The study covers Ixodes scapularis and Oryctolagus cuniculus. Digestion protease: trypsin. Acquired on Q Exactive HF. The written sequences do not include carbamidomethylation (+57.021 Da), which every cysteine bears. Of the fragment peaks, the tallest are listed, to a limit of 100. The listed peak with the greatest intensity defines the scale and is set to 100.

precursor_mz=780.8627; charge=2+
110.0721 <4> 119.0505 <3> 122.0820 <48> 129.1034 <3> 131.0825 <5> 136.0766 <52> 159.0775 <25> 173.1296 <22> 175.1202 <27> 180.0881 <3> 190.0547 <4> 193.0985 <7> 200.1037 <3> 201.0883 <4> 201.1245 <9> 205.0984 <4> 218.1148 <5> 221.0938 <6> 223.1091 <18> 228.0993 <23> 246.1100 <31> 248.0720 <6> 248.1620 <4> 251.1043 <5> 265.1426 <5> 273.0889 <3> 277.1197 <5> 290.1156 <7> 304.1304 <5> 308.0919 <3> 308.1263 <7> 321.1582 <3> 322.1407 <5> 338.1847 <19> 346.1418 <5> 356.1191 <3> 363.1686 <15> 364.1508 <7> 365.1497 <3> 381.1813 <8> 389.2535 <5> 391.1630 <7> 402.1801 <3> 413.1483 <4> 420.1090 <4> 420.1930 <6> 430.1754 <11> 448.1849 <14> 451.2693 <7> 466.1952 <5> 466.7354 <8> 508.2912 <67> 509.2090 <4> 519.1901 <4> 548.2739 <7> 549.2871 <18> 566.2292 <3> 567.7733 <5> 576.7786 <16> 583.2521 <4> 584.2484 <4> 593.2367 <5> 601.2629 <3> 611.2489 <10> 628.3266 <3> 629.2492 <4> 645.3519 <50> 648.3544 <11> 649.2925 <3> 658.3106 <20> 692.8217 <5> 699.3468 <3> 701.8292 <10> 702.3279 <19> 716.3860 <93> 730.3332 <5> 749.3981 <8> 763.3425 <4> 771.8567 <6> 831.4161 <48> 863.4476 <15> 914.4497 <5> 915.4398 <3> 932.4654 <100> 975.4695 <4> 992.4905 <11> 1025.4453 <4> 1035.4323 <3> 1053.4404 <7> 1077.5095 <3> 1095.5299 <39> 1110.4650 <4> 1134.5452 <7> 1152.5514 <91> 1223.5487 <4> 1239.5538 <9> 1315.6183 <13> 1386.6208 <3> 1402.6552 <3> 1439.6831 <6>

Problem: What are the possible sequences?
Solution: TGSYGYTDAHGLYR
Estimated probability: 99%

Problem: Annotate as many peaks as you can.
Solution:
- 110.0721: immonium H
- 131.0825: a(2)
- 136.0766: immonium Y
- 159.0775: b(2)
- 175.1202: y(1)
- 193.0985: int(YG-28)
- 218.1148: a(3)
- 221.0938: int(YG)
- 223.1091: int(SY-28)
- 228.0993: b(3)-18
- 246.1100: b(3)
- 251.1043: int(SY)
- 290.1156: int(GSY-18)
- 304.1304: int(GYT-18)
- 308.1263: int(GSY)
- 321.1582: y(2)-17
- 322.1407: int(GYT)
- 338.1847: y(2)
- 365.1497: int(GSYG)
- 391.1630: b(4)-18
- 448.1849: b(5)-18
- 451.2693: y(3)
- 466.1952: b(5)
- 466.7354: y(8)^2
- 508.2912: y(4)
- 548.2739: y(9)^2
- 567.7733: y(10)-18^2
- 576.7786: y(10)^2
- 611.2489: b(6)-18
- 628.3266: y(5)-17
- 645.3519: y(5)
- 658.3106: y(11)^2
- 692.8217: y(12)-18^2
- 701.8292: y(12)^2
- 716.3860: y(6)
- 730.3332: y(13)^2
- 771.8567: p-18^2
- 831.4161: y(7)
- 914.4497: y(8)-18
- 915.4398: y(8)-17
- 932.4654: y(8)
- 1025.4453: a(10)
- 1035.4323: b(10)-18
- 1053.4404: b(10)
- 1077.5095: y(9)-18
- 1095.5299: y(9)
- 1110.4650: b(11)
- 1134.5452: y(10)-18
- 1152.5514: y(10)
- 1223.5487: b(12)
- 1315.6183: y(11)
- 1402.6552: y(12)

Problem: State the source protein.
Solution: Cuticle protein, putative (IscW_ISCW016311, B7P5Q6, Ixodes scapularis), residues 75 to 88.

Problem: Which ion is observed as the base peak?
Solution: Peak at m/z 932.4654, assigned y(8): the last 8 residues (TDAHGLYR), charge 1+.

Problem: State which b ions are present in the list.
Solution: b2, b3, b5, b10, b11 and b12.